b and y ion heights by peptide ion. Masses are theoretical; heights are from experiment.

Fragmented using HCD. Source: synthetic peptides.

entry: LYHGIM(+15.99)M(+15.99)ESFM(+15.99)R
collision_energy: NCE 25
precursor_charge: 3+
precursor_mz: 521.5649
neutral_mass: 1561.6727
m_z: [175.119,235.115,277.155,278.631,322.154,366.181,414.214,416.670,439.699,469.223,471.235,504.220,547.736,556.255,584.319,643.770,685.297,725.302,731.354,832.333,878.390,1007.432]
y: [7,3,7,4,10,32,12,18,29,41,12,33,12,100,23,15,36,14,34,23,8,4]
ann: ["y(1)","y(3)^2","b(2)","y(4)^2","y(2)","b(6)^2","b(3)","y(6)^2","b(7)^2","y(3)","b(4)","b(8)^2","b(9)^2","y(4)","b(5)","y(10)^2","y(5)","y(11)^2","b(6)","y(6)","b(7)","b(8)"]

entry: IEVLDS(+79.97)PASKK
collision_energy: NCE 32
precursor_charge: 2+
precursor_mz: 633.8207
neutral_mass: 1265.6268
m_z: [147.113,243.134,275.208,342.202,362.240,433.277,463.223,512.757,530.330,577.279,697.328,812.355,925.439,1024.507,1153.550]
y: [9,100,7,23,6,2,5,9,30,4,11,18,21,25,5]
ann: ["y(1)","b(2)","y(2)","b(3)","y(3)","y(4)","y(8)^2","y(9)^2","y(5)","y(10)^2","y(6)","y(7)","y(8)","y(9)","y(10)"]

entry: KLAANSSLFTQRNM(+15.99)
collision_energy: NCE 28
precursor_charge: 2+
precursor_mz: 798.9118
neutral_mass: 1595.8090
m_z: [166.053,242.186,280.096,313.223,384.261,436.197,498.303,564.256,585.336,659.367,665.304,672.367,678.322,716.389,734.864,785.452,812.372,925.456,932.520,1012.488,1033.568,1099.520,1161.626,1213.563,1284.600,1355.637,1468.721]
y: [18,40,16,49,44,31,20,31,20,20,73,13,7,40,18,36,100,49,24,67,11,73,7,64,53,64,11]
ann: ["y(1)","b(2)","y(2)","b(3)","b(4)","y(3)","b(5)","y(4)","b(6)","b(12)^2","y(5)","b(7)","y(12)^2","b(13)^2","y(13)^2","b(8)","y(6)","y(7)","b(9)","y(8)","b(10)","y(9)","b(11)","y(10)","y(11)","y(12)","y(13)"]

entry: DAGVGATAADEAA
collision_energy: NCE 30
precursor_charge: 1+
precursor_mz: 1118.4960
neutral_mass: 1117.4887
m_z: [187.071,244.093,343.161,400.183,471.220,572.267,643.305,958.411]
y: [20,93,90,51,92,100,56,41]
ann: ["b(2)","b(3)","b(4)","b(5)","b(6)","b(7)","b(8)","b(11)"]

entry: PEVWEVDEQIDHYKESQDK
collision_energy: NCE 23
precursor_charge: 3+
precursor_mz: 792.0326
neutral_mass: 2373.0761
m_z: [147.113,227.103,326.171,477.230,512.250,517.749,606.273,641.293,695.833,739.333,740.361,760.355,817.868,855.388,867.402,897.431,931.924,949.434,984.431,1024.963,1034.490,1074.498,1114.493,1139.019,1149.517,1340.600]
y: [4,70,50,6,13,12,6,12,3,4,5,15,22,6,32,3,52,4,4,98,5,100,9,23,5,3]
ann: ["y(1)","b(2)","b(3)","y(4)","b(4)","y(8)^2","y(5)","b(5)","y(11)^2","b(12)^2","b(6)","y(12)^2","y(13)^2","b(7)","y(14)^2","y(7)","y(15)^2","b(15)^2","b(8)","y(16)^2","y(8)","y(17)^2","b(18)^2","y(18)^2","y(9)","b(11)"]

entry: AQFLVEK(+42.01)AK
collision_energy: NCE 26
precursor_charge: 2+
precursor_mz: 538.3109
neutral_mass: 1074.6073
m_z: [147.113,200.103,218.150,347.171,388.255,438.763,460.255,502.792,517.298,559.324,616.366,729.451,876.519]
y: [2,63,2,22,7,5,4,2,19,2,37,35,100]
ann: ["y(1)","b(2)","y(2)","b(3)","y(3)","y(7)^2","b(4)","y(8)^2","y(4)","b(5)","y(5)","y(6)","y(7)"]